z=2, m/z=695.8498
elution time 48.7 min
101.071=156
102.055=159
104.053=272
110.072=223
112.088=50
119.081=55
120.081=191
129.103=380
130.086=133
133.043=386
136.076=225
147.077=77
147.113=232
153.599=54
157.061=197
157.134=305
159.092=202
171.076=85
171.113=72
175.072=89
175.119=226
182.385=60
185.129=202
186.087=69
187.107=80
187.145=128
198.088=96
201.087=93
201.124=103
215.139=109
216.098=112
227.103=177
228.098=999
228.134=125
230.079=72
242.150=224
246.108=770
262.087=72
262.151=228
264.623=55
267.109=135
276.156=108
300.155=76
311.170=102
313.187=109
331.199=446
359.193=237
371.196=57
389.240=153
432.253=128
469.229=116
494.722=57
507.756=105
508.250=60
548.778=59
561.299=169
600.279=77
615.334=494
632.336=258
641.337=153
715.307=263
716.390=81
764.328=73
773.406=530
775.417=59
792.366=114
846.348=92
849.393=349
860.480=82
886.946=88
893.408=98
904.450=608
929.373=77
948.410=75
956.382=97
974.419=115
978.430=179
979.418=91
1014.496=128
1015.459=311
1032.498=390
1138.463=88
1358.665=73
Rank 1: SSAIQMGTPELEK (very high, 99%)
Molecular formula: C58H99N15O22S
Error: +2.9 ppm
Intensity explained: 54%
Backbone bonds with an ion: 10 of 12
Order not shown by the fragments: P9-E10
Assignments: y_1 (147.11), y_2 (276.16), y_3 (389.24), y_5 (615.33), y_6 (716.39), y_7 (773.41), y_8 (904.45), y_9 (1032.50), b_2 (175.07), b_3 (246.11), b_4 (359.19), y_1-H2O (129.10), y_1-NH3 (130.09), y_9-H2O (1014.50), y_9-H2O(2+) (507.76), b_2-H2O (157.06), b_3-H2O (228.10), b_6-H2O (600.28), a_2 (147.08), a_4 (331.20), int AI-CO (157.13), int AI (185.13), int PE (227.10), int IQ (242.15), int AIQ (313.19), int PELE (469.23), Imm-Q (101.07), Imm-E (102.06), Imm-M (104.05)
Probably mixed in: HEFSVDMTC(cam)EGC(cam)AEAVSR, 3+, precursor 695.62. Ions: y_1 (175.12), y_2 (262.15), b_2 (267.11), y_5 (561.30), y_6 (632.34), b_6 (715.31), y_7 (792.37), b_7 (846.35), y_8 (849.39), y_9 (978.43), y_10 (1138.46)

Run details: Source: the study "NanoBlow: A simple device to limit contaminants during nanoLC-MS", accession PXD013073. Origin (species): Mus musculus. Experimental condition: material: brain tryptic digest; dose: 100 ng peptide injected. Protein digestion was performed with trypsin. Spectra from Q Exactive, fragmentation method HCD.